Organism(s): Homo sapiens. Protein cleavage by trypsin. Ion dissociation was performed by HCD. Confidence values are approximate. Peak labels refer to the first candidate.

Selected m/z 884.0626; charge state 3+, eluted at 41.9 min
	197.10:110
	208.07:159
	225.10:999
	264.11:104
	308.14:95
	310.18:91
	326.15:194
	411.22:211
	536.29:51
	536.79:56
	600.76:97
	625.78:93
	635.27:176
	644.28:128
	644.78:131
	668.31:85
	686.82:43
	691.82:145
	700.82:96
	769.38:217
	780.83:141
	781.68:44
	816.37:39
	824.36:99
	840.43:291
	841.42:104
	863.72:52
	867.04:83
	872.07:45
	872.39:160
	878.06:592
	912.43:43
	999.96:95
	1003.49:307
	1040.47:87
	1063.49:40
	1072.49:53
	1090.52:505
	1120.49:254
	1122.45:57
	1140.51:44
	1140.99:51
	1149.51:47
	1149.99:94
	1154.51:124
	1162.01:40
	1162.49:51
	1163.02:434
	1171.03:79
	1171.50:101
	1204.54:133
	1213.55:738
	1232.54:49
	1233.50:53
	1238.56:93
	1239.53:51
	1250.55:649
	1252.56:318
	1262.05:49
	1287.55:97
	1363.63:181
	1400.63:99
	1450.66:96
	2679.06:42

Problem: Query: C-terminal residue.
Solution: It is lysine (K).

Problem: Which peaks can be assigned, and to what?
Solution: 310.18 is y2 +YK, 411.22 is y3 +T, 769.38 is y6 +SRD, 840.43 is y7 +A, 1003.49 is y8 +Y, 1090.52 is y9 +S, 1250.55 is y10 +C[Carbamidomethyl], 625.78 is y10^2+, 1363.63 is y11 +L, 1450.66 is y12 +S, 1163.02 is y19^2+, 1213.55 is y20^2+ +T, 225.10 is b2 +SH, 326.15 is b3 +T, 668.31 is b6 +GER, 912.43 is b8 +PF, 600.76 is b10^2+ +QC[Carbamidomethyl], 1287.55 is b11 +S, 644.28 is b11^2+, 1400.63 is b12 +L, 700.82 is b12^2+, 780.83 is b13^2+ +C[Carbamidomethyl], 824.36 is b14^2+ +S, 1120.49 is b19^2+, 1072.49 is y9-18, 1232.54 is y10-18, 1233.50 is y10-17, 1154.51 is y19-17^2+, 1204.54 is y20-18^2+, 308.14 is b3-18, 635.27 is b11-18^2+, 691.82 is b12-18^2+, 1162.01 is b20-18^2+, 1162.49 is b20-17^2+, 197.10 is a2, 878.06 is p-18^3+, 644.78 is b11^2+ isotope

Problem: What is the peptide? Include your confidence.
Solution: SHTGERPFQC[Carbamidomethyl]SLC[Carbamidomethyl]SYASRDTYK [very strong]